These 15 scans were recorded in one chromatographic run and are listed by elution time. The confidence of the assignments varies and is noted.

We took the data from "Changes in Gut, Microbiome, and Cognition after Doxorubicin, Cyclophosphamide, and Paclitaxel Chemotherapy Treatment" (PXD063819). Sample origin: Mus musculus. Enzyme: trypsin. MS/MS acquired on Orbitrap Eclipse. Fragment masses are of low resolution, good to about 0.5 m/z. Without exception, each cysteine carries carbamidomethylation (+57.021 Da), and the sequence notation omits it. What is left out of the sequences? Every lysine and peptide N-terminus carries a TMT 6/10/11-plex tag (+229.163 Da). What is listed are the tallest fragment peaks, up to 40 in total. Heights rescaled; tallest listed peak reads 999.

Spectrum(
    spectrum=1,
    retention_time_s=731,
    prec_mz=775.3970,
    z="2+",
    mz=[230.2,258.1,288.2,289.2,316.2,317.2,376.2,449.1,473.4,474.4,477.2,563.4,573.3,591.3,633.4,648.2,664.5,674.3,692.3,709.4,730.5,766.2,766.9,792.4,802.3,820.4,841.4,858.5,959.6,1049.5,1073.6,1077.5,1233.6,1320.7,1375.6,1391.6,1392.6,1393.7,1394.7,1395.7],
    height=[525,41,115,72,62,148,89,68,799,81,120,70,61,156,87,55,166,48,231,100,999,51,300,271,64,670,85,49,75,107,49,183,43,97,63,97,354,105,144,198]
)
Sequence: SCNTQPCPK (high, 99%)
Calculated monoisotopic mass: 1548.7794 Da
Share of listed intensity explained: 64%
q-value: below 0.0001
Assigned peaks:
b1 317.2
y1 376.2
a2 449.1
y2 473.4
y2+i 474.4
b2 477.2
a3 563.4
b3-H2O 573.3
b3 591.3
y3 633.4
b4-H2O 674.3
b4 692.3
y4 730.5
a5 792.4
b5-H2O 802.3
b5 820.4
y5-NH3 841.4
y5 858.5
y6 959.6
a7 1049.5
y7 1073.6
b7 1077.5
y8 1233.6

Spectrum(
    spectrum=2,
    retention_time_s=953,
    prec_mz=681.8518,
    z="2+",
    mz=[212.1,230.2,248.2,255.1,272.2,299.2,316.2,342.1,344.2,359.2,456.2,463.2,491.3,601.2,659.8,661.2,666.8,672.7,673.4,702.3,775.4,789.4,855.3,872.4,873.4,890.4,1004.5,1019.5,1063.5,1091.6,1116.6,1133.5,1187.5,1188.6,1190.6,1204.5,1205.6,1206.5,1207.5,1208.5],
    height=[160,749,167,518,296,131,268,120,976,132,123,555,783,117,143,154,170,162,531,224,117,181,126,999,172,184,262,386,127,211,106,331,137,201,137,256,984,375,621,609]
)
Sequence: NFPNSTNSPR (high, 99%)
Calculated monoisotopic mass: 1361.6891 Da
Share of listed intensity explained: 55%
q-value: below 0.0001
Assigned peaks:
y2-NH3 255.1
y2 272.2
a1 316.2
y3-NH3 342.1
b1 344.2
y3 359.2
y4-NH3 456.2
a2 463.2
b2 491.3
y6 661.2
parent-H2O^2 672.7
b4 702.3
y7 775.4
b5 789.4
y8-NH3 855.3
y8 872.4
b6 890.4
b7 1004.5
y9 1019.5
a8 1063.5
b8 1091.6
b9 1188.6

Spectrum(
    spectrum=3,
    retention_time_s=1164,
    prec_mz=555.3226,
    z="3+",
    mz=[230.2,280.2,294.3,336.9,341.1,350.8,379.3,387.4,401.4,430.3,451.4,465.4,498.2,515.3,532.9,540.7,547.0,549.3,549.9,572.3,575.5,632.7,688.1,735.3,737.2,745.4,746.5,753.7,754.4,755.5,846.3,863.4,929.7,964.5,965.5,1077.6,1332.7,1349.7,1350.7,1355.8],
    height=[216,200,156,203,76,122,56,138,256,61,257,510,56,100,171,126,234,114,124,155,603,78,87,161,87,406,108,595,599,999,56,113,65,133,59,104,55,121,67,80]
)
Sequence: KLTQYGPQDR (high, 99%)
Calculated monoisotopic mass: 1662.9459 Da
Share of listed intensity explained: 43%
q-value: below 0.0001
Assigned peaks:
b1^2 294.3
b2^2 350.8
b3^2 401.4
b4^2 465.4
y4-NH3 498.2
y4 515.3
b5^2 547.0
y5 572.3
b6^2 575.5
b8^2 688.1
y6 735.3
b9^2 745.4
y7-NH3 846.3
y7 863.4
b4 929.7
y8 964.5
y8+i 965.5
y9 1077.6

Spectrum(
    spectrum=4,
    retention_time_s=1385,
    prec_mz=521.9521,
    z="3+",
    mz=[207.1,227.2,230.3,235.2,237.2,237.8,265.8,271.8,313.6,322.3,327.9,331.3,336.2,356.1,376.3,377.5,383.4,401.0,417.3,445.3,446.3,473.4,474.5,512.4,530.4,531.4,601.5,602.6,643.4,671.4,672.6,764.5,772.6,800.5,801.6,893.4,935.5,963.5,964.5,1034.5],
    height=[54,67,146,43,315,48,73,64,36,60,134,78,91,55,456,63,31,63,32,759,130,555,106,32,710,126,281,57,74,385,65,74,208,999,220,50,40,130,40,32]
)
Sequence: TNPEEYAGPK (high, 99%)
Calculated monoisotopic mass: 1562.8346 Da
Share of listed intensity explained: 84%
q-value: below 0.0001
Assigned peaks:
y2^2 237.2
y3^2 265.8
b1 331.3
b4^2 336.2
y1 376.3
y1+i 377.5
a2 417.3
b2 445.3
b2+i 446.3
y2 473.4
y2+i 474.5
y3-H2O 512.4
y3 530.4
y3+i 531.4
y4 601.5
y4+i 602.6
a4 643.4
b4 671.4
y5 764.5
b5 800.5
b5+i 801.6
y6 893.4
b6 963.5
b6+i 964.5
b7 1034.5

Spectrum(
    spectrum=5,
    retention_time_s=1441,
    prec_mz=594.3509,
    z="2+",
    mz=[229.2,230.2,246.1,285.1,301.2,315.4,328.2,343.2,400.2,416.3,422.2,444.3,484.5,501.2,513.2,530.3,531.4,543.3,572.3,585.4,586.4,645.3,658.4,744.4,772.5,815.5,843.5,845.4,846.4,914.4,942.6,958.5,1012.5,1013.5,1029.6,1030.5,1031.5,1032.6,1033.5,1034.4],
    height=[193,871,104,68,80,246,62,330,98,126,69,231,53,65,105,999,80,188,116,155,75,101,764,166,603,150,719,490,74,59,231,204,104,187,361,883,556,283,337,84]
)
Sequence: LTVDNAVAR (high, 99%)
Calculated monoisotopic mass: 1186.6873 Da
Share of listed intensity explained: 59%
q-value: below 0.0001
Assigned peaks:
y2-NH3 229.2
y2 246.1
a1 315.4
y3-NH3 328.2
b1 343.2
y4 or a2 416.3
b2 444.3
y5-NH3 513.2
y5 530.3
y5+i 531.4
b3 543.3
parent-H2O^2 585.4
y6 645.3
b4 658.4
y7 744.4
b5 772.5
a6 815.5
b6 843.5
y8 845.4
y8+i 846.4
b7 942.6
b8 1013.5

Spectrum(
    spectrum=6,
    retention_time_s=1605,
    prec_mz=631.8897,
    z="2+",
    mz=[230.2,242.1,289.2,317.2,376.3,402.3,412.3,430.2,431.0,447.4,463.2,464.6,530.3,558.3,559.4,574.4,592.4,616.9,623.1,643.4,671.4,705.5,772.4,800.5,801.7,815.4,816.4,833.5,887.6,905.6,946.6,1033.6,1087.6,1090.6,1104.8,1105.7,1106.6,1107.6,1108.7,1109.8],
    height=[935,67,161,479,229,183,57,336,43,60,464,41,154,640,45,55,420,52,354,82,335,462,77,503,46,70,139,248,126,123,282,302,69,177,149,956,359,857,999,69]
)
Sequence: SLQLESK (high, 99%)
Calculated monoisotopic mass: 1261.7647 Da
Share of listed intensity explained: 53%
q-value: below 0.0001
Assigned peaks:
a1 289.2
b1 317.2
y1 376.3
a2 402.3
b2-H2O 412.3
b2 430.2
b2+i 431.0
y2 463.2
a3 530.3
b3 558.3
b3+i 559.4
y3-H2O 574.4
y3 592.4
parent-H2O^2 623.1
a4 643.4
b4 671.4
y4 705.5
a5 772.4
b5 800.5
y5-H2O 815.4
y5-NH3 816.4
y5 833.5
b6 887.6
y6 946.6

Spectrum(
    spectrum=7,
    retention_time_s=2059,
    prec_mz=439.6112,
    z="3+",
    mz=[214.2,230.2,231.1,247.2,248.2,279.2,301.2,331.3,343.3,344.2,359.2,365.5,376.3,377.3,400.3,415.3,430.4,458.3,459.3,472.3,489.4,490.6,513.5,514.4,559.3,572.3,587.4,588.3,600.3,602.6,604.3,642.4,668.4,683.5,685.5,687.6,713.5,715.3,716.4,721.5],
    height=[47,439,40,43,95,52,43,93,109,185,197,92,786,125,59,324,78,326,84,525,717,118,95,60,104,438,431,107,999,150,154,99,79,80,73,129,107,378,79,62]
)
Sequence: EVEQLIK (fairly high, 90%)
Calculated monoisotopic mass: 1315.8117 Da
Share of listed intensity explained: 45%
Assigned peaks:
a1 331.3
b1 359.2
y1 376.3
y1+i 377.3
b2 458.3
b2+i 459.3
y2 489.4
y2+i 490.6
a3 559.3
b3 587.4
b3+i 588.3
y3 602.6
b4 715.3
b4+i 716.4

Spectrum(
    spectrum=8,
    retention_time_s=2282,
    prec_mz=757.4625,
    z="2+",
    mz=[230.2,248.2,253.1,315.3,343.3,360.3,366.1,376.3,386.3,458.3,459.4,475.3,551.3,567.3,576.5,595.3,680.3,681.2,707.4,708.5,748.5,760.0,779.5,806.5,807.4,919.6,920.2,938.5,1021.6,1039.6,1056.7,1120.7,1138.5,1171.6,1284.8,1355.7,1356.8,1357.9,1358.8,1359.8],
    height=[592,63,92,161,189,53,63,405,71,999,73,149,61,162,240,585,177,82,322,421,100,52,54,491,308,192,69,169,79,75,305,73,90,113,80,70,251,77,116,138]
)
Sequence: LDHIVMTVK (high, 99%)
Calculated monoisotopic mass: 1512.9104 Da
Share of listed intensity explained: 71%
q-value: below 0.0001
Assigned peaks:
a1 315.3
b1 343.3
y1 376.3
b2 458.3
b2+i 459.4
y2 475.3
a3 567.3
y3 576.5
b3 595.3
a4 680.3
y4 707.4
b4 708.5
parent-H2O^2 748.5
a5 779.5
y5 806.5
y6 919.6
b6 938.5
b7-H2O 1021.6
y7 1056.7
b8-H2O 1120.7
b8 1138.5
y8 1171.6

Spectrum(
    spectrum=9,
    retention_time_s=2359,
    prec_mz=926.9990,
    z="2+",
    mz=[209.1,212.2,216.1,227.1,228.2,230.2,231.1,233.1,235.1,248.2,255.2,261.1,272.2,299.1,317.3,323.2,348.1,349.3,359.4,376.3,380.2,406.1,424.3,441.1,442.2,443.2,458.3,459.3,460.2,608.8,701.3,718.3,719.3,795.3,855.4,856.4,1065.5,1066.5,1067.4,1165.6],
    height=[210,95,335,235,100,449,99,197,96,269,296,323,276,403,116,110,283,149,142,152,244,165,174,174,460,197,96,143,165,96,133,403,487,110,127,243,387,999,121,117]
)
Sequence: DLLM[+15.9949]NDRSTGEK (low, 50%) / KLGSDEFCVSPR (very low, 10%) / other (low, 40%)
Different peptides fit this precursor.
Assigned peaks, assuming the first:
a1 317.3
y1 376.3
b2 458.3
b4 718.3

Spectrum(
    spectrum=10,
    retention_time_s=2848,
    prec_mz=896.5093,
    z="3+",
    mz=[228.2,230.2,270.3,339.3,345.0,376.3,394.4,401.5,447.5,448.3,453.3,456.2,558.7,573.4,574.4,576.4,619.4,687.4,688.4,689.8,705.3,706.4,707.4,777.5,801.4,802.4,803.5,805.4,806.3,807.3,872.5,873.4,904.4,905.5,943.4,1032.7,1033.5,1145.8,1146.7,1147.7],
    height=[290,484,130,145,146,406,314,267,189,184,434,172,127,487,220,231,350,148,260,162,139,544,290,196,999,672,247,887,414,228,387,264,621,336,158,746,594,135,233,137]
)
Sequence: GFGQSVVQLGGTSVVVAAPQEAK (high, 99%)
Calculated monoisotopic mass: 2686.5060 Da
Share of listed intensity explained: 72%
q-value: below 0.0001
Assigned peaks:
y1 376.3
y5^2 401.5
y2 447.5
b9^2 573.4
y3 576.4
b4 619.4
y4-NH3 687.4
b5-H2O 688.4
b5 706.4
b5+i 707.4
a6 777.5
y5 801.4
y5+i 802.4
b6 805.4
b6+i 806.3
y6 872.5
y6+i 873.4
b7 904.4
b7+i 905.5
y7 943.4
b8 1032.7
b8+i 1033.5
b9 1145.8

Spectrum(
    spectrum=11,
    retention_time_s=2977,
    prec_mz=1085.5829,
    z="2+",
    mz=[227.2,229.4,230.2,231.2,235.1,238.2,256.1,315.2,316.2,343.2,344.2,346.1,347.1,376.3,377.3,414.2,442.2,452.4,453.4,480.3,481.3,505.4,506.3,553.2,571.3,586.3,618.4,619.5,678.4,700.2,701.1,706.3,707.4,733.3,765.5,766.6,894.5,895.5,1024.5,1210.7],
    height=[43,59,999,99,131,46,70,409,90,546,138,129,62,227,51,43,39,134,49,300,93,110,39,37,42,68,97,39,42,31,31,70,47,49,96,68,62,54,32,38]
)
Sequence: IHPEPGTWEEFLEK (high, 99%)
Calculated monoisotopic mass: 2169.1512 Da
Share of listed intensity explained: 48%
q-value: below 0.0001
Assigned peaks:
a1 315.2
b1 343.2
y1 376.3
y1+i 377.3
a2 452.4
b2 480.3
b2+i 481.3
y2 505.4
y2+i 506.3
y3 618.4
y3+i 619.5
a4 678.4
b4 706.3
y4 765.5
y5 894.5

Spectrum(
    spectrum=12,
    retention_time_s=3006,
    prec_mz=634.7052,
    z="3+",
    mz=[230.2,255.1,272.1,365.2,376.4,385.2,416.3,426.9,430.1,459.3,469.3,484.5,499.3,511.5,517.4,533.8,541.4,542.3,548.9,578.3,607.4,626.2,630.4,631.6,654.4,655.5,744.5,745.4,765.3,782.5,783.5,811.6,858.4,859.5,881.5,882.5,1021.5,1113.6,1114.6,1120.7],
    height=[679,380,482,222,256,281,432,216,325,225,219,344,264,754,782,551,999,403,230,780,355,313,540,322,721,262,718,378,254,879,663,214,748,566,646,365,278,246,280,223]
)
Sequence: SVTLNNYVQLGVLPR (high, 99%)
Calculated monoisotopic mass: 1901.0937 Da
Share of listed intensity explained: 59%
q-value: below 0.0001
Assigned peaks:
y2 272.1
y3 385.2
b2 416.3
y4 484.5
b3-H2O 499.3
b7^2 511.5
b3 517.4
y5 541.4
y5+i 542.3
b4 630.4
y6 654.4
y6+i 655.5
b5 744.5
b5+i 745.4
y7 782.5
b6 858.4
y8 881.5
y8+i 882.5
b7 1021.5
b8 1120.7

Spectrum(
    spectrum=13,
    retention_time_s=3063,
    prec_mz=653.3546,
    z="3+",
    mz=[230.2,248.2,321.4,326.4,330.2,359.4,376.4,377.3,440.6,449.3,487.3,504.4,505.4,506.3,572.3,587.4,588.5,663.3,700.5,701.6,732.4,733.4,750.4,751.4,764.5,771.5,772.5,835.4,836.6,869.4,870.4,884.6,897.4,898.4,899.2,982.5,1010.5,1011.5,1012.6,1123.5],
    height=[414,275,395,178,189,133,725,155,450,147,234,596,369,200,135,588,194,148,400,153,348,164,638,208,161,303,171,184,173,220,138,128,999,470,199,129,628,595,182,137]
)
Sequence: ESGCSFLLALM[+15.9949]QK (high, 99%)
Calculated monoisotopic mass: 1957.0419 Da
Share of listed intensity explained: 50%
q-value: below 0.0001
Assigned peaks:
y3^2 326.4
y1 376.4
y1+i 377.3
b6^2 449.3
y2-NH3 487.3
y2 504.4
b4 663.3
b5-H2O 732.4
b5-H2O+i 733.4
b5 750.4
b5+i 751.4
y4 764.5
y5 835.4
b6 897.4
b6+i 898.4
b7 1010.5
b8 1123.5

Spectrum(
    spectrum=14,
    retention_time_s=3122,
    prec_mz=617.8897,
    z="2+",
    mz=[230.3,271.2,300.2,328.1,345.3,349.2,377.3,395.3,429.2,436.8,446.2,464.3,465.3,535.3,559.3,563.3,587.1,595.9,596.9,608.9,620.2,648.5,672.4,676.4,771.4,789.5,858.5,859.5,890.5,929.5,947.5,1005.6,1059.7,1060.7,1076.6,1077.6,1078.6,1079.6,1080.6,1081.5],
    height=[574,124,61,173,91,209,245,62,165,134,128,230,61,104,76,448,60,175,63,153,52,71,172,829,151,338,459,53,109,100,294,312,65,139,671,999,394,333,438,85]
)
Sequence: FSVLITGLR (high, 99%)
Calculated monoisotopic mass: 1233.7648 Da
Share of listed intensity explained: 52%
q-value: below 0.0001
Assigned peaks:
y2-NH3 or y5-H2O^2 271.2
y3-NH3 328.1
y3 345.3
a1 349.2
b1 377.3
y4-NH3 429.2
y4 or b2-H2O 446.2
b2 464.3
b2+i 465.3
a3 535.3
y5 559.3
b3 563.3
parent-H2O^2 608.9
a4 648.5
y6 672.4
b4 676.4
y7 771.4
b5 789.5
y8 858.5
y8+i 859.5
b6 890.5
b7-H2O 929.5
b7 947.5
b8 1060.7

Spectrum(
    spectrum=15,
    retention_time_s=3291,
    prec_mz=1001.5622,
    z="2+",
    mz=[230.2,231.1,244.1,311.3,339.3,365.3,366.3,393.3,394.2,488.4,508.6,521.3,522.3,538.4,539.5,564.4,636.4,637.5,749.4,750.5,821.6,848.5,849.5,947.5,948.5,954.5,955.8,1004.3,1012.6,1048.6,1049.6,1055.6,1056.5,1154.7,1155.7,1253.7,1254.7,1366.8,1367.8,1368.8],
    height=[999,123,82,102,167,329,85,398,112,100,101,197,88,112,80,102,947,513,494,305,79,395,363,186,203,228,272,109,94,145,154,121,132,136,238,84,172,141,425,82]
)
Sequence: YQDLVVTPIQQALER (high, 99%)
Calculated monoisotopic mass: 2001.1098 Da
Share of listed intensity explained: 54%
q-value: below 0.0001
Assigned peaks:
a1 365.3
b1 393.3
b1+i 394.2
y4 488.4
b2 521.3
b2+i 522.3
b3 636.4
b3+i 637.5
b4 749.4
b4+i 750.5
b5 848.5
b6 947.5
y8 954.5
b7 1048.6
y9 1055.6
y10 1154.7
y11 1253.7
y12 1366.8